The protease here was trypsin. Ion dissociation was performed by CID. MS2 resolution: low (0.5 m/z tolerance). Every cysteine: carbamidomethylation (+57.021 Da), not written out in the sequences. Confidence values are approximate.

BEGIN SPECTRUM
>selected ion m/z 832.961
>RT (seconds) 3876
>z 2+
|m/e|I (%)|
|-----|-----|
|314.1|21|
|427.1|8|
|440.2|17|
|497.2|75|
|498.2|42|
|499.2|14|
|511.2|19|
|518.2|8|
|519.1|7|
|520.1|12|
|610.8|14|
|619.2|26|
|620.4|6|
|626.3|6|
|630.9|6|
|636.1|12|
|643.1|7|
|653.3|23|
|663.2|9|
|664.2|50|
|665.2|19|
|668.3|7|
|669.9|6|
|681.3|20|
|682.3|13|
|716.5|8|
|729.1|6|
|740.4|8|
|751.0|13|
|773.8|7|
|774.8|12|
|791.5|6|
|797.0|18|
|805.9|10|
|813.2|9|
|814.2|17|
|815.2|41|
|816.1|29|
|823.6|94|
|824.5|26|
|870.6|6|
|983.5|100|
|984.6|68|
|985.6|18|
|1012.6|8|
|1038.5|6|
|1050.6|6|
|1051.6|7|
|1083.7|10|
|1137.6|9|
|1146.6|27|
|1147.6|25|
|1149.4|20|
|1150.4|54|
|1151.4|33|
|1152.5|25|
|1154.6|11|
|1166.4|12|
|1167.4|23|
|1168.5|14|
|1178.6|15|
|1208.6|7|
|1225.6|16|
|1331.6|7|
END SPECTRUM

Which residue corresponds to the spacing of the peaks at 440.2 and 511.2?
The spacing comes out at 71.0. That corresponds to alanine (A), residue mass 71.0.

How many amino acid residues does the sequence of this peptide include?
Number of residues: 17.

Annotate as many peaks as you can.
y4 = 440.2; y5 = 511.2; y7 = 653.3; y11 = 1050.6; y13 = 1178.6; b7 = 729.1; b10 = 1012.6; b11 = 1083.7; b12 = 1154.6; b13 = 1225.6; b12-NH3 = 1137.6; b13-NH3 = 1208.6

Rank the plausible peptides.
IEMIGANLGLAAAPAPR (99%)

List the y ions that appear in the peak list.
y4, y5, y7, y11 and y13.

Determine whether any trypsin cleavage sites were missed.
Zero.

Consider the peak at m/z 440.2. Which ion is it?
m/z 440.2 is identified as y4, representing the last 4 residues (PAPR), charge 1+.